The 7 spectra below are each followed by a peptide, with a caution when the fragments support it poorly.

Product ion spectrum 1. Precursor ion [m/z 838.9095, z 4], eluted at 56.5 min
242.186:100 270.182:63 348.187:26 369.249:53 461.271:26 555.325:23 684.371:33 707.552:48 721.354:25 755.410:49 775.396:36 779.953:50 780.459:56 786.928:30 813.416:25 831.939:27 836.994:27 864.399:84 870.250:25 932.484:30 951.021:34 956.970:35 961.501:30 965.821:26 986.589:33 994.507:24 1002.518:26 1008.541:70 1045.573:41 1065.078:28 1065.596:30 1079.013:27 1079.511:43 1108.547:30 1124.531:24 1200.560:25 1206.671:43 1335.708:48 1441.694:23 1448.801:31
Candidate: (cam)-LVVWEAAQNGADEGTELASNTHNIAQDLSNK
Probability correct: 0.40
Other possibilities: none close
Matched peaks: 348.187 y3+; 461.271 y4+; 775.396 y7+; 1002.518 y9+; 1441.694 y13+; 721.354 y13++; 813.416 y15++; 956.970 y18++; 1079.013 y20++; 270.182 b2+; 369.249 b3+; 555.325 b4+; 684.371 b5+; 755.410 b6+; 1108.547 b10-NH3+; 242.186 a2+; 1079.511 y20++ isotope

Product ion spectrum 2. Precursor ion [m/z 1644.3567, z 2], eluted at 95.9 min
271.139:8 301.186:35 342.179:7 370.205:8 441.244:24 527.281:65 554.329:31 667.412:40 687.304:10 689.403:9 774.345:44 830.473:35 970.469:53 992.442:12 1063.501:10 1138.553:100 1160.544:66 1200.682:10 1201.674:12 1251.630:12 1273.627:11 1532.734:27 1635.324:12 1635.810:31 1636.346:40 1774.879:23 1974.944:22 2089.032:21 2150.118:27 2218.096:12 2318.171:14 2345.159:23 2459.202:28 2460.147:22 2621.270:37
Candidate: AAQVALLYLQELAEELSTALPAPVSC(cam)PEGPK + a sodium ion in place of a proton (+21.982 Da) (site open)
Probability correct: 0.90
Other possibilities: none close
Source protein: General transcription factor 3C polypeptide 2 (GTF3C2, Q8WUA4)
Taxon: Homo sapiens
Matched peaks: 301.186 y3+; 527.281 y5+; 687.304 y6+; 774.345 y7+; 970.469 y9+; 1138.553 y11+; 1251.630 y12+; 1774.879 y17+; 1974.944 y19+; 2621.270 y24+; 271.139 b3+; 370.205 b4+; 441.244 b5+; 554.329 b6+; 667.412 b7+; 830.473 b8+; 2150.118 b20+; 1635.324 p-H2O++; 1635.810 p-NH3++

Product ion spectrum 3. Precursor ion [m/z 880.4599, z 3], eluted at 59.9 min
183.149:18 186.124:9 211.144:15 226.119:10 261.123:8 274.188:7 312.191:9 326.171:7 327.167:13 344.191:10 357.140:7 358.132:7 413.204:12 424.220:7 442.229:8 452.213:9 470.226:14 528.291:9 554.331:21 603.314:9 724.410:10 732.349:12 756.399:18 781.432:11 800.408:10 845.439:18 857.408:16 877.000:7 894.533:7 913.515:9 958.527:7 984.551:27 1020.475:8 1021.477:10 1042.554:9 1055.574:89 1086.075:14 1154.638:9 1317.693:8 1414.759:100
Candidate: DSGPLSDPITGK(cam)PYVPLLEAEEVR
Probability correct: 0.65
Other possibilities: none close
Matched peaks: 274.188 y2+; 603.314 y5+; 732.349 y6+; 845.439 y7+; 958.527 y8+; 1055.574 y9+; 528.291 y9++; 1154.638 y10+; 1317.693 y11+; 1414.759 y12+; 984.551 y17++; 357.140 b4+; 470.226 b5+; 452.213 b5-H2O+; 442.229 a5+; 183.149 int(PL-CO); 211.144 int(PL); 261.123 int(PY); 312.191 int(PIT); 326.171 int(DPI); 344.191 int(TGK(cam)); 413.204 int(PLSD); 554.331 int(PITGK(cam))

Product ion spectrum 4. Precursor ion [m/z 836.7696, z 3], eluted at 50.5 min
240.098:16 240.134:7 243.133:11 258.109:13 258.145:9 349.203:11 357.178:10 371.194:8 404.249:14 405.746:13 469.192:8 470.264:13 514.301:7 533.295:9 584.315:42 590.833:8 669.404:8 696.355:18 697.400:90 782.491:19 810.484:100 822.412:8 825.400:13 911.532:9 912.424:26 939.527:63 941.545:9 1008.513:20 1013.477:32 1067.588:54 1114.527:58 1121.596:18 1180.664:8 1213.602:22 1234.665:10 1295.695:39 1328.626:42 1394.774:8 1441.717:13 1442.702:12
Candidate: (cam)-RIQEIIEQLDVTTSEYEKEK
Probability correct: 0.70
Other possibilities: none close
Matched peaks: 404.249 y3+; 533.295 y4+; 696.355 y5+; 825.400 y6+; 912.424 y7+; 1013.477 y8+; 1114.527 y9+; 1213.602 y10+; 1328.626 y11+; 1441.717 y12+; 584.315 b4+; 697.400 b5+; 349.203 b5++; 810.484 b6+; 405.746 b6++; 939.527 b7+; 470.264 b7++; 1067.588 b8+; 1180.664 b9+; 590.833 b9++; 1295.695 b10+; 1394.774 b11+; 258.145 y2-H2O+; 669.404 a5+; 782.491 a6+; 911.532 a7+; 240.098 int(QE-H2O); 243.133 int(EI); 258.109 int(QE); 357.178 int(QLD); 371.194 int(IQE)

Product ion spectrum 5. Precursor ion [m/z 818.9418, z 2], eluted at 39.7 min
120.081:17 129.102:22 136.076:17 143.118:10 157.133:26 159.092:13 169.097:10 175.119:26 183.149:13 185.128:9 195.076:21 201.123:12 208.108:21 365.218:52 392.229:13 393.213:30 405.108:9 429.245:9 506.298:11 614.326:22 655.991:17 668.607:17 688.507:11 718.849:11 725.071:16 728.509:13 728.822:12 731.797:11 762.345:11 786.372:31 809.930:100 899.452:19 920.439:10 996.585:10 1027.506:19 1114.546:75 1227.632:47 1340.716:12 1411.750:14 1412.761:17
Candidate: QPAIISQLD(cam)PVNER
Probability correct: 0.75
Other possibilities: none close
Matched peaks: 175.119 y1+; 614.326 y5+; 786.372 y6+; 899.452 y7+; 1027.506 y8+; 1114.546 y9+; 1227.632 y10+; 1340.716 y11+; 1411.750 y12+; 208.108 b2-H2O+; 392.229 b4-H2O+; 393.213 b4-NH3+; 506.298 b5-NH3+; 809.930 p-H2O++; 157.133 int(AI-CO); 169.097 int(PA); 185.128 int(AI); 201.123 int(IS); 1412.761 y12+ isotope

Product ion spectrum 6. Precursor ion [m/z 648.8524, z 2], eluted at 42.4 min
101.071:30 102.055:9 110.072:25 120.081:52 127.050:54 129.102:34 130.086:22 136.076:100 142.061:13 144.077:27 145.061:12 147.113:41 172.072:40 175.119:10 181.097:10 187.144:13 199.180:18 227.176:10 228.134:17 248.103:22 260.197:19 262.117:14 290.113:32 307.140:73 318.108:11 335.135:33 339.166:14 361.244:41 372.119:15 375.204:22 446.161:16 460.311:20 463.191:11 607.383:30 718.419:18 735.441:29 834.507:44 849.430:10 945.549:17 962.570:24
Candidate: (cam)-NYQVQFVTLK
Probability correct: 0.80
Other possibilities: none close
Matched peaks: 147.113 y1+; 260.197 y2+; 361.244 y3+; 460.311 y4+; 607.383 y5+; 735.441 y6+; 834.507 y7+; 962.570 y8+; 172.072 b1+; 335.135 b2+; 463.191 b3+; 129.102 y1-H2O+; 130.086 y1-NH3+; 718.419 y6-NH3+; 945.549 y8-NH3+; 318.108 b2-NH3+; 446.161 b3-NH3+; 144.077 a1+; 307.140 a2+; 228.134 int(QV); 375.204 int(VQF); 101.071 Imm-Q; 120.081 Imm-F; 136.076 Imm-Y

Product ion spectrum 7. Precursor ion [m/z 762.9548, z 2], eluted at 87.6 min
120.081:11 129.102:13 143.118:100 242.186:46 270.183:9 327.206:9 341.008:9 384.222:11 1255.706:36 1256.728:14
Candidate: (cam)-IVGGLIELVDQLAK
Probability correct: 0.35
Other possibilities: none close
Matched peaks: 1255.706 y12+; 270.183 b2+; 327.206 b3+; 384.222 b4+; 129.102 y1-H2O+; 143.118 a1+; 242.186 a2+

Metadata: The sample under study is from Homo sapiens. Sample details: strain: HEK293T; material: cells; treatment: paclitaxel (mitotic arrest); time: mitosis; medium: DMEM with 10% fetal bovine serum; extract: anti-FLAG immunoprecipitation, in-gel digest. Digestion enzyme: trypsin. Instrument: Q Exactive HF; fragmentation: HCD.